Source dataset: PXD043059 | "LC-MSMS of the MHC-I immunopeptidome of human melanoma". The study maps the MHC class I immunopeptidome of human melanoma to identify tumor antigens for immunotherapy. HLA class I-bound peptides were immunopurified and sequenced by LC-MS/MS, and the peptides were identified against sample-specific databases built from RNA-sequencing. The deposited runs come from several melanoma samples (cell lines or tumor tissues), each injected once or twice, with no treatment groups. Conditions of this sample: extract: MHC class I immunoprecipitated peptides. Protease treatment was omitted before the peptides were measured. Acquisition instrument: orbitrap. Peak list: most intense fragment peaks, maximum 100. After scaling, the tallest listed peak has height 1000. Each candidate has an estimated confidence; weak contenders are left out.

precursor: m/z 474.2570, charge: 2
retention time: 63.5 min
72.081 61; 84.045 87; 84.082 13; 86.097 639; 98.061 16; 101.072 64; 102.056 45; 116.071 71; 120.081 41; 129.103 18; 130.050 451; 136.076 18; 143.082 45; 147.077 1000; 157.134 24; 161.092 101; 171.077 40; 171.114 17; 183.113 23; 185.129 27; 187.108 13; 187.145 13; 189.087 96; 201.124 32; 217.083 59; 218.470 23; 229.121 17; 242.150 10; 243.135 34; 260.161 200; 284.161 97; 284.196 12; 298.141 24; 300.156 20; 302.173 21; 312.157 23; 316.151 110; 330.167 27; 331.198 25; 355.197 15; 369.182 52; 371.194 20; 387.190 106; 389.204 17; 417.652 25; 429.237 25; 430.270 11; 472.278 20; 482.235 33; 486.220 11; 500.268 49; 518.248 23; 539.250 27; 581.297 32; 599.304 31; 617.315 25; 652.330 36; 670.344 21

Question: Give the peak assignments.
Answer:
147.08,y1+ +Q
260.16,y2+ +L
331.20,y3+ +A
430.27,y4+ +V
189.09,b2+ +ST
302.17,b3+ +I
389.20,b4+ +S
518.25,b5+ +E
617.32,b6+ +V
130.05,y1-NH3+
242.15,y2-H2O+
243.14,y2-NH3+
171.08,b2-H2O+
284.16,b3-H2O+
371.19,b4-H2O+
599.30,b6-H2O+
670.34,b7-H2O+
161.09,a2+
157.13,int(AL-CO)
171.11,int(VA)
183.11,int(IS-H2O)
185.13,int(AL)
201.12,int(IS)
217.08,int(SE)
229.12,int(EV)
284.20,int(VAL)
298.14,int(SEV-H2O)
300.16,int(EVA)
312.16,int(ISE-H2O)
316.15,int(SEV)
330.17,int(ISE)
387.19,int(SEVA)
429.24,int(ISEV)
72.08,imm V
84.05,imm E-H2O
86.10,imm L/I
101.07,imm Q
102.06,imm E

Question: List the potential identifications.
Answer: STISEVALQ
Estimated confidence: very strong

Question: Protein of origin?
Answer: Heme A synthase COX15 (COX15, Q7KZN9), residues 44 to 52.